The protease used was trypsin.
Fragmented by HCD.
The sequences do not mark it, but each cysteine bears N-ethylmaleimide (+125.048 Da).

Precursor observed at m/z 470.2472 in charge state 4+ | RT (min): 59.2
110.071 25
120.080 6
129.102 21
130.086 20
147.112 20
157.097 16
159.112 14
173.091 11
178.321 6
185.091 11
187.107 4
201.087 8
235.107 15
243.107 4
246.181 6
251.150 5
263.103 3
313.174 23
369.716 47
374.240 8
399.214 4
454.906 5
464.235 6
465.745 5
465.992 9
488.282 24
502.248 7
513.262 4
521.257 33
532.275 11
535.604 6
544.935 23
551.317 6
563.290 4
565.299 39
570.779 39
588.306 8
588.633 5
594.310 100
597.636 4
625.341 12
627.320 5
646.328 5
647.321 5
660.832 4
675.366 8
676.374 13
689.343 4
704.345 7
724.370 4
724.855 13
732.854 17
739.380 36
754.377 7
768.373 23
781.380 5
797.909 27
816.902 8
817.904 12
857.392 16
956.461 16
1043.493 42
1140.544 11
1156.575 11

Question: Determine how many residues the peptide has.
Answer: Length: 16 residues.

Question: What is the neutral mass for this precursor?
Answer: It is 1876.960 Da, since (m/z − 1.00728) × 4 gives that value.

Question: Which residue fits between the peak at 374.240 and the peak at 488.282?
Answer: gap=114.042; residue=asparagine (N); residue mass=114.043

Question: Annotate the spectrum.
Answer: 147.11 y1 +K, 246.18 y2 +V, 159.11 y3++ +A, 374.24 y4 +G, 488.28 y5 +N, 625.34 y6 +H, 313.17 y6++, 369.72 y7++ +L, 646.33 y11++, 724.37 y12++ +R, 797.91 y13++ +F, 532.28 y13+++, 565.30 y14+++ +V, 594.31 y15+++ +S, 185.09 b2 +PS, 513.26 b8++, 1140.54 b9 +D, 570.78 b9++, 627.32 b10++ +L, 464.24 b11+++ +H, 502.25 b12+++ +N, 781.38 b13++ +G, 521.26 b13+++, 816.90 b14++ +A, 544.94 b14+++, 129.10 y1-H2O, 130.09 y1-NH3, 157.10 a2, 465.75 prec-H2O++++, 465.99 prec-NH3++++, 187.11 SV internal, 243.11 NGA internal, 251.15 LH internal, 110.07 imm(H), 120.08 imm(F)

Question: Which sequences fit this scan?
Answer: PSVFRPCIDLHNGAVK
ID confidence: near certain, 99%

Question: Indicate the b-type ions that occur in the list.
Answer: b2, b8, b9, b10, b11, b12, b13 and b14.

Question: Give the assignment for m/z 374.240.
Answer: For m/z 374.240, the assignment is y4: the last 4 residues (GAVK), charge 1+.

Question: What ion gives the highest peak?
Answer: m/z 594.310 is identified as y15+++, representing the last 15 residues (SVFRPCIDLHNGAVK), charge 3+.

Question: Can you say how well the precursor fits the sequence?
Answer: The m/z calculates to 470.2477, so the error is -1.1 ppm.